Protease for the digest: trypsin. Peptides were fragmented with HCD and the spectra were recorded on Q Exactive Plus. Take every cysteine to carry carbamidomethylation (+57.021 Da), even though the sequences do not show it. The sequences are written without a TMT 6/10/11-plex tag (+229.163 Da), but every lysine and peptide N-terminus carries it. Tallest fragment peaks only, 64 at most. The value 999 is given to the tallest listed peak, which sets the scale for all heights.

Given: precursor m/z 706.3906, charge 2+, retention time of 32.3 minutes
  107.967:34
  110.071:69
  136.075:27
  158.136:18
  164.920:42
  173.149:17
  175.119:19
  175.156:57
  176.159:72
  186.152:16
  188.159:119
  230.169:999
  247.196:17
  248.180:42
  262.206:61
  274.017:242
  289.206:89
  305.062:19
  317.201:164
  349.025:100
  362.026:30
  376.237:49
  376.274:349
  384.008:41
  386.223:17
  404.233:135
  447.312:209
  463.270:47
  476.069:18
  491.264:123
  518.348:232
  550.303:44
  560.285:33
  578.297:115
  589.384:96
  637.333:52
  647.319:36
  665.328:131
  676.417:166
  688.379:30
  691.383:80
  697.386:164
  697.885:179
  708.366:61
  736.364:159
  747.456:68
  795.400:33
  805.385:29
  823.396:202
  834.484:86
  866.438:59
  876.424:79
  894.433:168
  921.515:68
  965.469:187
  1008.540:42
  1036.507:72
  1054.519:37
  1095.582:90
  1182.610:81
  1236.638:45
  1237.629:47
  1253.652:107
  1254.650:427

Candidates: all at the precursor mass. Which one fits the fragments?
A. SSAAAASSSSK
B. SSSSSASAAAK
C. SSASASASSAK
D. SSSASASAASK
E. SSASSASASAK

SSSSSASAAAK, labeled B. Matched b and y ions: 7 for A, 20 for B, 8 for C, 8 for D and 8 for E.

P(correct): 99%
Annotation:
230.169,intact tag
289.206,a1
317.201,b1
376.237,a2
376.274,y1
386.223,b2-H2O
404.233,b2
447.312,y2
463.270,a3
491.264,b3
518.348,y3
550.303,a4
560.285,b4-H2O
578.297,b4
589.384,y4
637.333,a5
647.319,b5-H2O
665.328,b5
676.417,y5
697.386,precursor-H2O(2+)
697.885,precursor-H2O(2+) 13C
708.366,a6
736.364,b6
747.456,y6
795.400,a7
805.385,b7-H2O
823.396,b7
834.484,y7
866.438,a8
876.424,b8-H2O
894.433,b8
921.515,y8
965.469,b9
1008.540,y9
1036.507,b10
1095.582,y10